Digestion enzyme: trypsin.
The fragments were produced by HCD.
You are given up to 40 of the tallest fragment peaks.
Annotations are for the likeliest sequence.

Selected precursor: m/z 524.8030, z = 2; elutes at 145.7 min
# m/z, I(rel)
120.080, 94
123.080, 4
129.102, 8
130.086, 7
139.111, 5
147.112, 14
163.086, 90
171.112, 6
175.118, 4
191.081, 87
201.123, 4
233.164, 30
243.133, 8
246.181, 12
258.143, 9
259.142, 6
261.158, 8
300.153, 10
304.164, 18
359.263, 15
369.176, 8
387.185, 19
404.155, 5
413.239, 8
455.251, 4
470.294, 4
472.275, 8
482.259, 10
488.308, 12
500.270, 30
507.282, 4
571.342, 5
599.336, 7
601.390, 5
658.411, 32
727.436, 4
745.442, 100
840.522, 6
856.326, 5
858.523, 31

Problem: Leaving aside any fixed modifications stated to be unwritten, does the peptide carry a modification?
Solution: Yes, it carries carbamylation on the N-terminus.

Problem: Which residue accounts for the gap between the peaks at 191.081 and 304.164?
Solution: The gap amounts to 113.083; the matching residue is leucine or isoleucine (L/I) at residue mass 113.084.

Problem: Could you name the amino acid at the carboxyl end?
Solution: Residue: lysine (K).

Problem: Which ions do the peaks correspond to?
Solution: 120.080 is F immonium, 129.102 is y1-H2O, 130.086 is y1-NH3, 147.112 is y1, 163.086 is a1, 171.112 is int GL, 191.081 is b1, 201.123 is int LS, 243.133 is int LE, 246.181 is y2, 258.143 is int LSG, 300.153 is int GLE, 304.164 is b2, 359.263 is y3, 387.185 is int SGLE, 413.239 is int GLEL, 470.294 is y4-H2O, 488.308 is y4, 601.390 is y5, 658.411 is y6, 727.436 is y7-H2O, 745.442 is y7, 840.522 is y8-H2O, 858.523 is y8

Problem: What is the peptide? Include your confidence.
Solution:
  [Carbamyl]-FLSGLELVK, confident, 99%

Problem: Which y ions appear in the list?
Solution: y1, y2, y3, y4, y5, y6, y7 and y8.

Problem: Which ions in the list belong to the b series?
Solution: b1 and b2.

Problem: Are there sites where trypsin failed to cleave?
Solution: It has none.